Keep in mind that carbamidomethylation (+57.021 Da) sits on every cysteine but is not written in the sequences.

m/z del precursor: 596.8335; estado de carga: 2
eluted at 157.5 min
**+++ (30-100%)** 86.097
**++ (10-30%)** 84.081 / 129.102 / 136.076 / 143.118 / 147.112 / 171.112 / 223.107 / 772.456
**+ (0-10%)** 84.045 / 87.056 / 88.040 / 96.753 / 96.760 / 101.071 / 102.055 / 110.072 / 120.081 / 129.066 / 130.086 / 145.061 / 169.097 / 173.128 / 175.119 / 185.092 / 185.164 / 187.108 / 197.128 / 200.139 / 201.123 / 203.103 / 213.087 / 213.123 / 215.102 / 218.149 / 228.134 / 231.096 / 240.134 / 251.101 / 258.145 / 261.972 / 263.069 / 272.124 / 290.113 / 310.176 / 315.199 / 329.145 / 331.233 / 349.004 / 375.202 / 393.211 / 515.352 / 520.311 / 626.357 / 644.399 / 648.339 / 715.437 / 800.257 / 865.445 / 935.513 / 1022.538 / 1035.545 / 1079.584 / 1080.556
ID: IGSYGAEAILAK
Posterior probability: 0.99
PTMs: none; Formula: C54H89N13O17; Monoisotopic mass: 1191.6499 Da; Precursor mass error: +2.1 ppm; Intensity explained: 75%; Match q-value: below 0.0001; Neutral mass: 1191.652 Da; Residues the ladder does not order: A8-I9
Matched peaks:
ion	m/z
y1	147.112
y2	218.149
y3	331.233
y5	515.352
y6	644.399
y7	715.437
y8	772.456
y9	935.513
y10	1022.538
y11	1079.584
b2	171.112
b3	258.145
y1-H2O	129.102
y1-NH3	130.086
y2-H2O	200.139
y2-NH3	201.123
b3-H2O	240.134
a2	143.118
GA-CO internal	101.071
GA internal	129.066
GS internal	145.061
SY-CO internal	223.107
SY internal	251.101
AEA internal	272.124
GAEA internal	329.145
immonium E-H2O	84.045
immonium K-NH3	84.081
immonium L/I	86.097
immonium E	102.055
immonium Y	136.076

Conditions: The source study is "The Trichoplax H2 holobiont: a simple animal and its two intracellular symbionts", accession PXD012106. Sample origin: Trichoplax sp. H2. Protease for the digest: trypsin. The mass spectrometer used was Q Exactive, with HCD as the fragmentation method.